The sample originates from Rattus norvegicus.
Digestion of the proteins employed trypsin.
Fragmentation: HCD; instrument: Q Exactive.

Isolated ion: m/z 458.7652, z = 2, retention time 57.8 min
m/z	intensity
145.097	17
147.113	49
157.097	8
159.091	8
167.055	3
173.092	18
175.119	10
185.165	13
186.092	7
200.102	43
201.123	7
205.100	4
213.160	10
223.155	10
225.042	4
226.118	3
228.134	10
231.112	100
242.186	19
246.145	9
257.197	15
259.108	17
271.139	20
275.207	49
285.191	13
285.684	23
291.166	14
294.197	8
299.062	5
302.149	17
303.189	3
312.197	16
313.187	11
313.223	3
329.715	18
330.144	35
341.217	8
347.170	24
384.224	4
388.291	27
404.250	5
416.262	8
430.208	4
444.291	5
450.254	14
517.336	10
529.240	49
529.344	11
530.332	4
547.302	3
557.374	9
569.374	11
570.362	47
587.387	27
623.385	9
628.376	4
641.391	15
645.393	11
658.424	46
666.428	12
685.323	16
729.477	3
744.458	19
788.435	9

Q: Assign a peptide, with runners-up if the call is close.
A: [-17.0265]-QFAQALKK (0.95)

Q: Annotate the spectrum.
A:
147.11 y1
200.10 internal-AQ
231.11 a2
242.19 internal-LK
257.20 y2-H2O
259.11 b2
271.14 internal-AQA
275.21 y2
285.68 y5-NH3++
294.20 y5++
302.15 a3
313.19 internal-QAL
313.22 internal-ALK
329.72 y6++
330.14 b3
347.17 internal-FAQ
384.22 internal-AQAL
388.29 y3
450.25 precursor-NH3++
529.24 b5
570.36 y5-NH3
587.39 y5
641.39 y6-NH3
658.42 y6

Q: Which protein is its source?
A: 6-phosphofructo-2-kinase/fructose-2,6-bisphosphatase 2 (Pfkfb2, Q9JJH5), residues 283 to 290.